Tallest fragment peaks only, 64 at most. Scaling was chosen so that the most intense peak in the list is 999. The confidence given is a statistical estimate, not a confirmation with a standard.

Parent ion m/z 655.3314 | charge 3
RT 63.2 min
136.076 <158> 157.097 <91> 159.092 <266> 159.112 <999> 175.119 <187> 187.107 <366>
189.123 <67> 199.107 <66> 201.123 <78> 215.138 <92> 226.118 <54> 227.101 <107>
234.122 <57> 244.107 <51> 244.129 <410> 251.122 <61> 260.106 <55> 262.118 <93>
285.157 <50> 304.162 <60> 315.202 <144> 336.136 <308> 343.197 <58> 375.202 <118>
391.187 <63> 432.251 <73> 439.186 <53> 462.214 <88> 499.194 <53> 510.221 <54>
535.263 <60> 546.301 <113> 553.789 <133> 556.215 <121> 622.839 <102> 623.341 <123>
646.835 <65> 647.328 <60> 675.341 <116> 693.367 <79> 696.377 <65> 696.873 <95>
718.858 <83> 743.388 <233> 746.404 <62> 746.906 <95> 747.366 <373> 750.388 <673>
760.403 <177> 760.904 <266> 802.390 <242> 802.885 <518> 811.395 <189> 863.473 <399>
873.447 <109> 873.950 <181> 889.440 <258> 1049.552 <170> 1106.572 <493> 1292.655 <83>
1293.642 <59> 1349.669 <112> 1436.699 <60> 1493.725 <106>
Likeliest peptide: SVGVQGSGWGWLGFNKER [very high]
Mods: none
Matched intensity: 69%
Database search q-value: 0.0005
From protein: Superoxide dismutase [Mn], mitochondrial (SOD2, P04179)
Position in protein: 139-156
Taxon: Homo sapiens
Ion assignments:
y1	175.119
y2	304.162
y3	432.251
y4	546.301
y5	693.367
y6	750.388
y7	863.473
y8	1049.552
y9	1106.572
y9^2+	553.789
y10	1292.655
y10^2+	646.835
y11	1349.669
y11^2+	675.341
y12	1436.699
y12^2+	718.858
y13	1493.725
y13^2+	747.366
y14^2+	811.395
y16^2+	889.440
b2	187.107
b3	244.129
b4	343.197
y14-18^2+	802.390
y14-17^2+	802.885
b3-18	226.118
a2	159.112
a4	315.202
internal VG	157.097
internal FN-28	234.122
internal GW	244.107
internal FN	262.118
internal GVQ	285.157
W immonium	159.092

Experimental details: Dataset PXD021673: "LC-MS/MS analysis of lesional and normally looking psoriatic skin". Sample source (organism): Homo sapiens. Conditions of this sample: material: healthy skin; clinical group: healthy volunteer. The proteins underwent trypsin digestion. The measurements used Q Exactive as the mass spectrometer and HCD for fragmentation.